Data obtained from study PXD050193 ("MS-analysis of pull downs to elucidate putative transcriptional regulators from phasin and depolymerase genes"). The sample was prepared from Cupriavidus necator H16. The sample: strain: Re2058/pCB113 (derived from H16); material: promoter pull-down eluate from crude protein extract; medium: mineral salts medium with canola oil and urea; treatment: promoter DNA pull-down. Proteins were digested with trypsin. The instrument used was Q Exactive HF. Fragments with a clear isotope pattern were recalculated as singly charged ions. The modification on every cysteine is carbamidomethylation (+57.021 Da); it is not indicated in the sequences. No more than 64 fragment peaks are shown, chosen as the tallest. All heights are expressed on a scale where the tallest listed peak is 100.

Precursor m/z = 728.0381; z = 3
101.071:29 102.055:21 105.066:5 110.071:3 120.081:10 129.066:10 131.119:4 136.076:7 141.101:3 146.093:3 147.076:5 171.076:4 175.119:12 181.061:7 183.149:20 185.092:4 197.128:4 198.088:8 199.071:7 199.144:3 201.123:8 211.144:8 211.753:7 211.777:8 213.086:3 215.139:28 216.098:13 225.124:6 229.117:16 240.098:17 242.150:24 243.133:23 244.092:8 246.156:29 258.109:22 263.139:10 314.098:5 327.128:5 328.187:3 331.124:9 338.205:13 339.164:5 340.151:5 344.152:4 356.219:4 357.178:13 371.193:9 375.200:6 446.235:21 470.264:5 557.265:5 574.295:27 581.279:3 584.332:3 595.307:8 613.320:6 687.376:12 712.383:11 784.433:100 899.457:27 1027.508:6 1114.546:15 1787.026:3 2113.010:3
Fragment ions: {"175.119": "y1 +R", "246.156": "y2 +A", "375.200": "y3 +E", "446.235": "y4 +A", "574.295": "y5 +Q", "687.376": "y6 +L", "784.433": "y7 +P", "899.457": "y8 +D", "1027.508": "y9 +Q", "1114.546": "y10 +S", "243.133": "b2 +EL", "356.219": "b3 +L", "613.320": "b5 +QE", "712.383": "b6 +V", "557.265": "y5-NH3", "225.124": "b2-H2O", "338.205": "b3-H2O", "595.307": "b5-H2O", "102.055": "a1", "215.139": "a2", "183.149": "int(PL-CO)", "185.092": "int(DP-CO)", "198.088": "int(QS-H2O)", "199.144": "int(VV)", "201.123": "int(EV-CO)", "211.144": "int(PL)", "213.086": "int(DP)", "216.098": "int(QS)", "229.117": "int(EV)", "240.098": "int(QE-H2O)", "242.150": "int(LQ)", "244.092": "int(QD)", "258.109": "int(QE)", "328.187": "int(EVV)", "331.124": "int(SQD)", "339.164": "int(QEV-H2O)", "357.178": "int(QEV)", "371.193": "int(LQE)", "470.264": "int(LQEV)", "101.071": "Q immonium"}
Plausible peptides: {"ELLQEVVEQSQDPLQAEAR": 0.99}
Modified residues: none | Calculated mass: 2181.0913 Da | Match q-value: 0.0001 | Species: Cupriavidus necator